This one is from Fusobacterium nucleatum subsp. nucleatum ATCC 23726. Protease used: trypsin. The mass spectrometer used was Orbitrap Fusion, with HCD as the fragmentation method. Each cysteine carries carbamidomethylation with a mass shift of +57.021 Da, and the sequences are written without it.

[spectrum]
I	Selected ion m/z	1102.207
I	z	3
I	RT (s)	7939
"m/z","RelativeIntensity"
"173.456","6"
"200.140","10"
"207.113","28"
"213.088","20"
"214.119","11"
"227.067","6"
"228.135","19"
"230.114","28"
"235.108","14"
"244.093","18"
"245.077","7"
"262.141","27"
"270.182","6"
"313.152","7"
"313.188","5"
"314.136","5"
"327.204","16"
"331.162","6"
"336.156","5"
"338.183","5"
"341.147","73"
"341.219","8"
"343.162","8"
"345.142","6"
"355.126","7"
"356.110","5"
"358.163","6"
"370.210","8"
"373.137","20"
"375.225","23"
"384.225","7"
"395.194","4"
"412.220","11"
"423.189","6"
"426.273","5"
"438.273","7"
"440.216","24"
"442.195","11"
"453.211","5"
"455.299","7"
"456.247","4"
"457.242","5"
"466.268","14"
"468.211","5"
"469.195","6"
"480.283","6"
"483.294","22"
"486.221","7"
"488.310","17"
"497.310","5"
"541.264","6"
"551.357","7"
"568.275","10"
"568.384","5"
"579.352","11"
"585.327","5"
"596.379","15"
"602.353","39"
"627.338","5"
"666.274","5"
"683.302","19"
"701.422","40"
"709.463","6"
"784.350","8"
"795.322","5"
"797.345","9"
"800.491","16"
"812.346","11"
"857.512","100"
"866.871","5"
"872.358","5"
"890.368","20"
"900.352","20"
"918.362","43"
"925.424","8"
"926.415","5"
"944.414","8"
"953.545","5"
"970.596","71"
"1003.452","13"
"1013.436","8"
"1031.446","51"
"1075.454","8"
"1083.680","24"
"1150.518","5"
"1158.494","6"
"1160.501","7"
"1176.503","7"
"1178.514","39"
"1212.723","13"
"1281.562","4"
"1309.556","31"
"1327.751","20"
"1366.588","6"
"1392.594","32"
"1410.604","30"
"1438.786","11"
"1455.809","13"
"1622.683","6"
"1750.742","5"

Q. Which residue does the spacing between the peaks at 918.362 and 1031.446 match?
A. The step is 113.084; leucine or isoleucine (L/I) has residue mass 113.084 and matches it.

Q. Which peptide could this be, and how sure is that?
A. SFTQDDSHIFMTPDQVQDEIIGVVNLIDK
Probability: 0.99

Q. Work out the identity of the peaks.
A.
262.141  y2 +DK
375.225  y3 +I
488.310  y4 +L
602.353  y5 +N
701.422  y6 +V
800.491  y7 +V
857.512  y8 +G
970.596  y9 +I
1083.680  y10 +I
1212.723  y11 +E
1327.751  y12 +D
1455.809  y13 +Q
235.108  b2 +SF
336.156  b3 +T
918.362  b8
1031.446  b9 +I
1178.514  b10 +F
1309.556  b11 +M
1410.604  b12 +T
1622.683  b14 +PD
1750.742  b15 +Q
585.327  y5-NH3
1438.786  y13-NH3
900.352  b8-H2O
1013.436  b9-H2O
1160.501  b10-H2O
1392.594  b12-H2O
866.871  b15-H2O++
207.113  a2
890.368  a8
1003.452  a9
1150.518  a10
1281.562  a11
200.140  internal-QV-CO
213.088  internal-PD
214.119  internal-VN
227.067  internal-DE-H2O
228.135  internal-QV
230.114  internal-TQ
244.093  internal-QD
245.077  internal-DE
270.182  internal-IGV
313.188  internal-VVN
314.136  internal-TPD
327.204  internal-VNL
338.183  internal-SHI
341.147  internal-PDQ
341.219  internal-NLI
343.162  internal-DQV
345.142  internal-TQD
355.126  internal-QDE-H2O
358.163  internal-DEI
370.210  internal-GVVN
373.137  internal-QDE
426.273  internal-VVNL
440.216  internal-PDQV
442.195  internal-TPDQ
453.211  internal-DSHI
456.247  internal-NLID
486.221  internal-QDEI
568.275  internal-PDQVQ
683.302  internal-PDQVQD

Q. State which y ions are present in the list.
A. y2, y3, y4, y5, y6, y7, y8, y9, y10, y11, y12 and y13.